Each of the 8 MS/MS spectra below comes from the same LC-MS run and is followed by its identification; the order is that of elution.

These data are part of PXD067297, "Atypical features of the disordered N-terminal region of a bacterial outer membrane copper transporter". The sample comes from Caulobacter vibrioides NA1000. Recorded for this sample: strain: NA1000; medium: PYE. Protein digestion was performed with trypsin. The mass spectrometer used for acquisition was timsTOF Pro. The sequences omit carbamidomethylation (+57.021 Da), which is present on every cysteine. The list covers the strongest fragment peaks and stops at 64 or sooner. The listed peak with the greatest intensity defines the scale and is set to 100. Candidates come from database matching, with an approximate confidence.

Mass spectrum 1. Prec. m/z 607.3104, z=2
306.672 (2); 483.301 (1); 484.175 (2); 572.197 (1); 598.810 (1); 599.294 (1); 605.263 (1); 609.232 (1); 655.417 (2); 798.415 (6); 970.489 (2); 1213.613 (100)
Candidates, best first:
- SRPTVAADGPDK	fairly high
Modifications: none
Elemental formula: C50H84N16O19
Order not shown by the fragments: S1-R2, P3-A6, A7-D8, G9-K12
Labelled peaks:
1213.613 → parent
798.415 → b8
970.489 → y10
306.672 → b6(2+)
598.810 → parent-NH3(2+)

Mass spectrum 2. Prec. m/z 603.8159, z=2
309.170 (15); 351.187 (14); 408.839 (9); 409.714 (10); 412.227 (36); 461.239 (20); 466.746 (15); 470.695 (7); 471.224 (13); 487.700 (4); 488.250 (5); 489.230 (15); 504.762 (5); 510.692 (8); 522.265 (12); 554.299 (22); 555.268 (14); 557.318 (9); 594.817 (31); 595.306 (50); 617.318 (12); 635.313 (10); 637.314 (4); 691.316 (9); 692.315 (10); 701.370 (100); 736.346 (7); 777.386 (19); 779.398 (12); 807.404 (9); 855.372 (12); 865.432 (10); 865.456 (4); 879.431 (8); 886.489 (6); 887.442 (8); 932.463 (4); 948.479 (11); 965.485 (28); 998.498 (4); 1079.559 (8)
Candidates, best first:
- QLTYFAAHQK	high
Modifications: none
Elemental formula: C56H83N15O15
Order not shown by the fragments: Q1-L2, T3-Y4, Q9-K10
Labelled peaks:
701.370 → y6
595.306 → parent-NH3(2+)
412.227 → y3
594.817 → parent-H2O(2+)
965.485 → y8
554.299 → y5
777.386 → b7-H2O
489.230 → b4-NH3
351.187 → y6(2+)
635.313 → b5-H2O
488.250 → b4-H2O
932.463 → b8

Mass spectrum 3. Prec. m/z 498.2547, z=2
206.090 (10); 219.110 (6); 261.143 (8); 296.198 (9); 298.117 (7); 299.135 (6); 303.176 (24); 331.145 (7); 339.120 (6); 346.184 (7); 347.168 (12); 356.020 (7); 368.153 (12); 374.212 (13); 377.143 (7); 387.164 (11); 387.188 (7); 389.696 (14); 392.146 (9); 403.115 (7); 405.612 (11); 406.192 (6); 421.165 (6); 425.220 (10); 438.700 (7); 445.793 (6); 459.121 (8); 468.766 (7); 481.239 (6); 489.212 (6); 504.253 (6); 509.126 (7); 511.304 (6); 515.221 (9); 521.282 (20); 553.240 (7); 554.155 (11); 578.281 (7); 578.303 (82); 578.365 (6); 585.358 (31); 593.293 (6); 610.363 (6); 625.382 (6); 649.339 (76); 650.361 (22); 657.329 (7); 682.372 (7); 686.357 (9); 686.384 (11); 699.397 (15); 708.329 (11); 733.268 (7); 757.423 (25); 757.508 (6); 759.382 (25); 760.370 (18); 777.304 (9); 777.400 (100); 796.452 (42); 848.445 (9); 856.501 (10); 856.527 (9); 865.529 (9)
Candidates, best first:
- FAGAARQM(ox)K	fairly high
Modifications: oxidation on M8
Elemental formula: C42H70N14O12S
Order not shown by the fragments: G3-A4, R6-K9
Labelled peaks:
777.400 → y7
578.303 → y4
649.339 → y5
760.370 → y7-NH3
347.168 → b4
848.445 → y8
219.110 → b2

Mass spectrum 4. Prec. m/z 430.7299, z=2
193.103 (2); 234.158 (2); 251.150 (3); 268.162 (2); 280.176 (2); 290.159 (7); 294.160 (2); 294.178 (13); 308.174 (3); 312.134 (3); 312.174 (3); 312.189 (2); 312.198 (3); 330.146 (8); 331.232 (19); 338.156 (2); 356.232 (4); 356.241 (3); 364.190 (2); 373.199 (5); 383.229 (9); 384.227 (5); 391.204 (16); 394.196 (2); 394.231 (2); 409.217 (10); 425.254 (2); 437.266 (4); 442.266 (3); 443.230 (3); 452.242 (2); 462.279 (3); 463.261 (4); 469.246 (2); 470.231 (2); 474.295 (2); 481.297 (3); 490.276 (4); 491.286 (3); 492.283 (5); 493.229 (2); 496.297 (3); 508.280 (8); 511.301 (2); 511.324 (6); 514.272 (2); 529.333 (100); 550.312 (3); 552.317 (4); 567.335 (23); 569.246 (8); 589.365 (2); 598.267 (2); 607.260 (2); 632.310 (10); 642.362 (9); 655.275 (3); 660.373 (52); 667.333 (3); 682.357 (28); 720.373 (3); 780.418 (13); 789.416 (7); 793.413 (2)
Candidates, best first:
- AEMPTLAK	fairly high
Modifications: none
Elemental formula: C37H65N9O12S
Order not shown by the fragments: P4-T5, L6-K8
Labelled peaks:
529.333 → y5
660.373 → y6
331.232 → y3
383.229 → internal PTLA
642.362 → y6-H2O
330.146 → internal MPT
789.416 → y7
511.324 → y5-H2O
443.230 → internal MPTL

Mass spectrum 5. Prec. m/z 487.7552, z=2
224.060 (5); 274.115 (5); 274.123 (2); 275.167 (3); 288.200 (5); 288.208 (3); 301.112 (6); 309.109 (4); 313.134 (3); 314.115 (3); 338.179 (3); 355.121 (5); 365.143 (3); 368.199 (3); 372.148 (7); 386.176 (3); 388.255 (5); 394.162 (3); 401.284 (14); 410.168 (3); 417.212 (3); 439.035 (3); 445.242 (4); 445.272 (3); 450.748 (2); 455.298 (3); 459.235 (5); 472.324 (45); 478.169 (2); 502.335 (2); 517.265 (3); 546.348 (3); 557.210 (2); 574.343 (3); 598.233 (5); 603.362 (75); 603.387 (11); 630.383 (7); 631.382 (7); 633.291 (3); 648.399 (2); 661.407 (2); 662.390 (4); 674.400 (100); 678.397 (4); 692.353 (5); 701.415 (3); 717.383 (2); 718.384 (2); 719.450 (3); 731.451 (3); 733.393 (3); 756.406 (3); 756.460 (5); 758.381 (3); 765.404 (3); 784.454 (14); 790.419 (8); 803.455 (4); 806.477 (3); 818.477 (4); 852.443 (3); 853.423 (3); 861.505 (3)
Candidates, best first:
- DGQAMALLR	high
Modifications: none
Elemental formula: C40H71N13O13S
Order not shown by the fragments: D1-Q3, L8-R9
Labelled peaks:
674.400 → y6
603.362 → y5
472.324 → y4
401.284 → y3
372.148 → b4
301.112 → b3
355.121 → b4-NH3
288.200 → y2
455.298 → y4-NH3
557.210 → b6-NH3

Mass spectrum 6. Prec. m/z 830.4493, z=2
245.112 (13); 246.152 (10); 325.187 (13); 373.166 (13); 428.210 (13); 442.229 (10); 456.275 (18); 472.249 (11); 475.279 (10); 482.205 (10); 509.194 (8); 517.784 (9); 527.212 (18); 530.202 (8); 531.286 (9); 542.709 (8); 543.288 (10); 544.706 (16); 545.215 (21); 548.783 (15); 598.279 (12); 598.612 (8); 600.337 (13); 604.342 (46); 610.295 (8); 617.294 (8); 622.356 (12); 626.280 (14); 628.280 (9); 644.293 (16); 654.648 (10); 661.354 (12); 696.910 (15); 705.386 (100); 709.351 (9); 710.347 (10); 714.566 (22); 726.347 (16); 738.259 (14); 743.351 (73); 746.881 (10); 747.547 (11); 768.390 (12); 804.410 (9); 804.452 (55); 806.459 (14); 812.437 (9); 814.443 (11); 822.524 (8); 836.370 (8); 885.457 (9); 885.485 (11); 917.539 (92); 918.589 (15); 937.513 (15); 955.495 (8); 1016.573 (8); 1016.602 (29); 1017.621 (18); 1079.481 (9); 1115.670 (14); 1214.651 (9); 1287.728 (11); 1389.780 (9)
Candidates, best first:
- EAATGDVVLVTSTGIAR	high
Modifications: none
Elemental formula: C70H122N20O26
Order not shown by the fragments: E1-T4, G5-D6, S12-I15, A16-R17
Labelled peaks:
705.386 → y7
917.539 → y9
743.351 → b8
804.452 → y8
604.342 → y6
1016.602 → y10
545.215 → b6
527.212 → b6-H2O
644.293 → b7
937.513 → b10-H2O
1115.670 → y11
626.280 → b7-H2O
373.166 → b4
1287.728 → y13
246.152 → y2
955.495 → b10

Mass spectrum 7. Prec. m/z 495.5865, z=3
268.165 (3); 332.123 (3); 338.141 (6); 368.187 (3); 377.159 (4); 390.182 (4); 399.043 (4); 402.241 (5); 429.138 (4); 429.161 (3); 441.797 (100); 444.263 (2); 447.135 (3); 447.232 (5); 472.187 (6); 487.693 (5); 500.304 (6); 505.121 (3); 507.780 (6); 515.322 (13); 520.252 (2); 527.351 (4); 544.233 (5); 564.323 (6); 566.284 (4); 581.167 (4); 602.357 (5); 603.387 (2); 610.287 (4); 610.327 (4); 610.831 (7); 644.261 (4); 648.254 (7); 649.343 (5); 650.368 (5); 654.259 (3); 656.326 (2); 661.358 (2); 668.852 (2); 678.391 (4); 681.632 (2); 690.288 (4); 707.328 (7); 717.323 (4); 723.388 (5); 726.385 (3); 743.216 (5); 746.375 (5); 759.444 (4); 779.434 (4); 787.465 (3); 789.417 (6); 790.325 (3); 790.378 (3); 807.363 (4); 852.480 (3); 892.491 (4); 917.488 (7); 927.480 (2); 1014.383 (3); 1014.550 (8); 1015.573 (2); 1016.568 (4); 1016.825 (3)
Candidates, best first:
- NNFSATATYLLNR	fairly high
Modifications: none
Elemental formula: C65H101N19O21
Order not shown by the fragments: N1-A7, L11-R13
Labelled peaks:
515.322 → y4
402.241 → y3
678.391 → y5
779.434 → y6
807.363 → b8
790.325 → b8-NH3
661.358 → y5-NH3

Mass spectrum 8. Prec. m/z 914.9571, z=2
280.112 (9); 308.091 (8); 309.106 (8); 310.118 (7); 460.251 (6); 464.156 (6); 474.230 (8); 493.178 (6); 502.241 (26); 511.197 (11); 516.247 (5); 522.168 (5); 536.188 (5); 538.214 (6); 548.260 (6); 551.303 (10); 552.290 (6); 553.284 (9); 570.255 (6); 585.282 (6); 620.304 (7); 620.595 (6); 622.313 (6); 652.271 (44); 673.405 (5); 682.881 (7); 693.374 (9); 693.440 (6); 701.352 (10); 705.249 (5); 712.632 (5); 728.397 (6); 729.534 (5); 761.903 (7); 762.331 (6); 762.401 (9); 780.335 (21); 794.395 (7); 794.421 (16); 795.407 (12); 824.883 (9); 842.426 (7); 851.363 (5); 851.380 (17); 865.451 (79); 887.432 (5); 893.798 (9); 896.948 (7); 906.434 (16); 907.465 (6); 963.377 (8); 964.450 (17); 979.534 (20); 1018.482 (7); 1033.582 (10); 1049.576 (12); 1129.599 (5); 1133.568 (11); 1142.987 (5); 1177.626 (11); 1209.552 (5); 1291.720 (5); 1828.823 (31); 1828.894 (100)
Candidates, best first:
- FCSSGLQAIATAANYVR	fairly high
Modifications: only the fixed ones
Elemental formula: C79H125N23O25S
Order not shown by the fragments: F1-L6, N14-R17
Labelled peaks:
1828.894 → parent
865.451 → y8
652.271 → b6
780.335 → b7
964.450 → b9
851.380 → b8
906.434 → parent-NH3(2+)
794.421 → y7
1049.576 → y10
1177.626 → y11
551.303 → y4
693.374 → y6
280.112 → a2
1018.482 → b10-NH3
762.331 → b7-H2O
464.156 → b4-H2O